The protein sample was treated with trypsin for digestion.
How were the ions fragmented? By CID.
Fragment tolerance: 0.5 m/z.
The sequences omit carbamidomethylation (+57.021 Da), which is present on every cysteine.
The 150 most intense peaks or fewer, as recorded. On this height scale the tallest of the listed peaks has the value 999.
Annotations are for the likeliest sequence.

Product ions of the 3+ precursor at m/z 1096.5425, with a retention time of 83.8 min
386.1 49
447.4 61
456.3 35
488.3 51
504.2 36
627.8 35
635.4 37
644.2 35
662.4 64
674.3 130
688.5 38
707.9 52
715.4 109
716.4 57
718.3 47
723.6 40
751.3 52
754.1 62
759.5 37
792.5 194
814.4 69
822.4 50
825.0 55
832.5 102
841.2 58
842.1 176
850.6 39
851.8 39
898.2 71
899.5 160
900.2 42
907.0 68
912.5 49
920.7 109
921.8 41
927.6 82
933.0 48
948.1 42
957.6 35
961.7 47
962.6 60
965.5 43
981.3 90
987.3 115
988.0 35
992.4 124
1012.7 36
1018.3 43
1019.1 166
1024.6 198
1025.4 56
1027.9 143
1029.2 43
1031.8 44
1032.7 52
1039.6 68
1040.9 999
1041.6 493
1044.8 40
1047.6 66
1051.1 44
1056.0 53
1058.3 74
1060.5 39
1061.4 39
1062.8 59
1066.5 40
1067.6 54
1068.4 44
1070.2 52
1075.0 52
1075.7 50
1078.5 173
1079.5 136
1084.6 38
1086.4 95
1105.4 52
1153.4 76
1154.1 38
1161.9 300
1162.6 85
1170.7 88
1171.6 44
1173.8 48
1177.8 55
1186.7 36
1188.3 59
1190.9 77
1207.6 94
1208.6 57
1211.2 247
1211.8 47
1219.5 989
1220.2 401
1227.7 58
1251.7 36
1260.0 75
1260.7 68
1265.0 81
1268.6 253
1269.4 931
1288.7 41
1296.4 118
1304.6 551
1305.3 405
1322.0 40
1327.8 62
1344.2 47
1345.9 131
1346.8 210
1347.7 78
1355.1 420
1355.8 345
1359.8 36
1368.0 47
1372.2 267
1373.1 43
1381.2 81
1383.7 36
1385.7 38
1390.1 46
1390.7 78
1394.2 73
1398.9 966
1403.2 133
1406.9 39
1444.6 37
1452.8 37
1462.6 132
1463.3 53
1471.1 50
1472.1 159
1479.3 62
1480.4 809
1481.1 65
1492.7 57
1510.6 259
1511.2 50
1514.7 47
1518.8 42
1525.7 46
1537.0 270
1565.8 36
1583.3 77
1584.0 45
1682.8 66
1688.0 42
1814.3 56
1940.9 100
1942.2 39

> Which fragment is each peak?
y8 (920.7); y12++ (674.3); y14 (1584.0); y14++ (792.5); y15 (1682.8); y15++ (842.1); y16++ (899.5); y18++ (992.4); y19++ (1040.9); y21++ (1161.9); y22++ (1219.5); y23++ (1269.4); y25++ (1355.1); y26++ (1398.9); y27++ (1480.4); y27+++ (987.3); y28++ (1537.0); b7 (751.3); b8 (850.6); b9 (965.5); b11 (1207.6); b18 (1940.9); b19++ (1027.9); b28++ (1510.6); y14-H2O (1565.8); b8-H2O (832.5); b12 or y24++ (1304.6); y8 isotope (921.8); b11 isotope (1208.6)

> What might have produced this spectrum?
SQIYSTAVDNQPSVDVHVLQGER(+10)PMAADNK(+8), probability 99%

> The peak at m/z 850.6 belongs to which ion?
Ion b8 is the peak at m/z 850.6: the first 8 residues (SQIYSTAV), charge 1+.

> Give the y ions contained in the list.
y8, y12, y14, y15, y16, y18, y19, y21, y22, y23, y25, y26, y27 and y28.

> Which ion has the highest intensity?
Peak at m/z 1040.9, assigned y19++: the last 19 residues (PSVDVHVLQGERPMAADNK), charge 2+.